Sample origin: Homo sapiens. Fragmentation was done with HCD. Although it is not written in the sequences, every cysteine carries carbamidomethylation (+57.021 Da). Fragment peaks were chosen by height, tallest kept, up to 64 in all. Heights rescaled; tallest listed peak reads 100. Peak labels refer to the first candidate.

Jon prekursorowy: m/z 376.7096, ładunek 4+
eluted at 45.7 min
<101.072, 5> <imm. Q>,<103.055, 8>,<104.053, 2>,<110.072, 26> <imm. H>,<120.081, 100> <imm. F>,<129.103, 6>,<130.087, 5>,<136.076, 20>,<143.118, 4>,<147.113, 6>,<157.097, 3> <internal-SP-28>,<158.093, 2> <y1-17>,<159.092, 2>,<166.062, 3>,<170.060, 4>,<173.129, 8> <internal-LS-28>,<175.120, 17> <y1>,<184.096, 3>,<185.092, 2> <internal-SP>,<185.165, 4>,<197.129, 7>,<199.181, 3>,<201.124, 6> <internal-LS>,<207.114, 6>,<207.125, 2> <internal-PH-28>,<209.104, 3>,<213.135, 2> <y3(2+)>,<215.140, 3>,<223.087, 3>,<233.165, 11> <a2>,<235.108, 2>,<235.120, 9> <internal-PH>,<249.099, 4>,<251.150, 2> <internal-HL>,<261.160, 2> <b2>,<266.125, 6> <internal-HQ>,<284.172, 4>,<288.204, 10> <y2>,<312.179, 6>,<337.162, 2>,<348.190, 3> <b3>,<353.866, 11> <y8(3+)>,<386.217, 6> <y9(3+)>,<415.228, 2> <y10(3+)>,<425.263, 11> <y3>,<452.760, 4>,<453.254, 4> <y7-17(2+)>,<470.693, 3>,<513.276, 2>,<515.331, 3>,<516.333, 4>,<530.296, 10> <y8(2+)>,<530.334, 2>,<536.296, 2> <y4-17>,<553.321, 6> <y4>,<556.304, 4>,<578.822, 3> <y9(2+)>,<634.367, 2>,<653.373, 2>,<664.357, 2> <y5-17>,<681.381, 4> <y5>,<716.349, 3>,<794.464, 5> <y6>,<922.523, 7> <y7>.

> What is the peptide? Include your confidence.
1. FLSPHQLQQHLR: secure, 99%

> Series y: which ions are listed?
y1, y2, y3, y4, y5, y6, y7, y8, y9 and y10.

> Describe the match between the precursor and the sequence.
We calculate m/z 376.7099, so the error is -0.9 ppm.